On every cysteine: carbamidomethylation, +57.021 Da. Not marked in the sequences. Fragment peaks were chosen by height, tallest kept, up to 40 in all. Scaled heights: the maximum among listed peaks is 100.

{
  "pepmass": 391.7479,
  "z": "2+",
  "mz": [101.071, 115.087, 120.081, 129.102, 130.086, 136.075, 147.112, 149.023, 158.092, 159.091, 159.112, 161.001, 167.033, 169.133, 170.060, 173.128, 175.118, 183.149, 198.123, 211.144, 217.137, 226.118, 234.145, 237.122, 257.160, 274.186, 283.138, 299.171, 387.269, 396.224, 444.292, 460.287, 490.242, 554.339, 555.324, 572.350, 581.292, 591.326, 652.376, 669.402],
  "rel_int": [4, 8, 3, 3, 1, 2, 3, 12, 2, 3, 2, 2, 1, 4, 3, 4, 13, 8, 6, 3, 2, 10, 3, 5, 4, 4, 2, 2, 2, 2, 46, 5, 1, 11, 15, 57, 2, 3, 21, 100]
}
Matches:
  LPQGIVR - high
Chemical formula: C35H63N11O9; Error: +0.3 ppm; Intensity explained: 79%; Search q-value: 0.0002; Protein: Transcription elongation factor SPT4 (SUPT4H1, P63272); Location: 93-99; Precursor neutral mass: 781.481 Da; Order not shown by the fragments: none
Fragment assignments: y1 175.118, y2 274.186, y3 387.269, y4 444.292, y5 572.350, y6 669.402, b2 211.144, b4 396.224, y1-NH3 158.092, y2-NH3 257.160, y5-NH3 555.324, y6-NH3 652.376, a2 183.149, int PQ-CO 198.123, int PQ 226.118, int PQG 283.138, int QGI 299.171, immonium Q 101.071

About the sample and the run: The biological source of the sample is Homo sapiens. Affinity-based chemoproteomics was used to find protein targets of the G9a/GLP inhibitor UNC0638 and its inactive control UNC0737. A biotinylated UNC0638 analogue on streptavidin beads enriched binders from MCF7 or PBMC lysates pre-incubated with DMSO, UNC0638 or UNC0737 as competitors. Recorded for this sample: strain: peripheral blood mononuclear cells; material: whole cell lysate; extract: affinity pull-down on immobilised UNC0965 (biotinylated UNC0638). The digestion used trypsin. Mass spectrometer: Q Exactive. Charge deconvolution was applied to those fragments whose charge was readable.